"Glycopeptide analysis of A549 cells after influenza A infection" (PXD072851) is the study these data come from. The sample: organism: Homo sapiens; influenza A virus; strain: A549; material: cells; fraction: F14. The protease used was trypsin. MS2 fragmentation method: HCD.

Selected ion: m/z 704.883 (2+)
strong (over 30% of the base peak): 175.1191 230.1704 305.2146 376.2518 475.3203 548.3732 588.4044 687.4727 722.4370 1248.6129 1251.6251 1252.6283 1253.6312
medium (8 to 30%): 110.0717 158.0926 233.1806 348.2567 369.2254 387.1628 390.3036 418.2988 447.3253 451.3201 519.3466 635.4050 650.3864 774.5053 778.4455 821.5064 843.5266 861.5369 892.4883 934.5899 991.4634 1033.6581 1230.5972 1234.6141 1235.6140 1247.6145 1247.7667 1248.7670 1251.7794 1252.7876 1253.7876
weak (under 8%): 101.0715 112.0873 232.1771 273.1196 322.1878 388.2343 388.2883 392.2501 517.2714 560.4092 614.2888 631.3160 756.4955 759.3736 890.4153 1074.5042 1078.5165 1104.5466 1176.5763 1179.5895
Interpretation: (tmtpro)-LTMQNLNDR
Match confidence: 50%
Alternative assignments: (tmtpro)-ITMQNLNDR - 45%
Precursor neutral mass: 1407.751 Da
Marked peaks (top candidate):
101.0715  imm(Q)
112.0873  imm(R-NH3)
158.0926  y1-NH3
175.1191  y1
273.1196  y2-NH3
305.2146  intact tag
387.1628  y3-NH3
390.3036  a1
418.2988  b1
517.2714  y4
519.3466  b2
614.2888  y5-NH3
631.3160  y5
650.3864  b3
759.3736  y6
778.4455  b4
890.4153  y7
892.4883  b5
991.4634  y8